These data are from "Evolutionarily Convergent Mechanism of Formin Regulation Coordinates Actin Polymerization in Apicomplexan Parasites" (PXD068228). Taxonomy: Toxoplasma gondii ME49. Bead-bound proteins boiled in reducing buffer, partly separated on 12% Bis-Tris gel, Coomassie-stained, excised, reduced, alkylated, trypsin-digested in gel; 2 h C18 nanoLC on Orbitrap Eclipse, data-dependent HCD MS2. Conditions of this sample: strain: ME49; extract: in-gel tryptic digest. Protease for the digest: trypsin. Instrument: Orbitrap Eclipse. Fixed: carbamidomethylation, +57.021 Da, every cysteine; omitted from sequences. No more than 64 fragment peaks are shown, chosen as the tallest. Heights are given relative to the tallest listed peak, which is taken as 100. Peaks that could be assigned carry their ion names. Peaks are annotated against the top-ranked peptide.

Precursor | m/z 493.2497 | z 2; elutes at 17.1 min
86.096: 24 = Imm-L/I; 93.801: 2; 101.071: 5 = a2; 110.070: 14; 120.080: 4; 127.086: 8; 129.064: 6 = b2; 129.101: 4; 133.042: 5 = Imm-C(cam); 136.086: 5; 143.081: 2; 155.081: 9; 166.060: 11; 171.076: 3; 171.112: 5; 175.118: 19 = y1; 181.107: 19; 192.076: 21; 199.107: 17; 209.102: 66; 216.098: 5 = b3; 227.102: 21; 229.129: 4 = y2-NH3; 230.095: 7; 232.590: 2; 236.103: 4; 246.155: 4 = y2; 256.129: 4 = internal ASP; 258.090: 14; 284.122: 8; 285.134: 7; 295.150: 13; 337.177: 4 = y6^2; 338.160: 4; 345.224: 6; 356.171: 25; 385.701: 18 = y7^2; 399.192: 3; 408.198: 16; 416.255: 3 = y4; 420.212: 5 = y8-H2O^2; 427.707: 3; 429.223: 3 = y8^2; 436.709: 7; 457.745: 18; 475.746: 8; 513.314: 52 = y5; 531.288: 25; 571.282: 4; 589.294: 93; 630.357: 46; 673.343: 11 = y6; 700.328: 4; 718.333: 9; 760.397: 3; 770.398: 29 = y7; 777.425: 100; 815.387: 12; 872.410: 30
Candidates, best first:
#1 GASPCPGIAR | 0.95
Modified residues: only the fixed ones | Molecular formula: C40H68N14O13S | Precursor error: +3.8 ppm | Intensity explained: 23% | Source protein: Zinc finger (CCCH type) motif-containing protein (TGME49_248270, S8ERX0) | Residues: 163-172
Likely also present: AHFVGEVAR [z=2] - b2 209.102, y3 345.224, b3 356.171, y5 531.288, y6 630.357, y7 777.425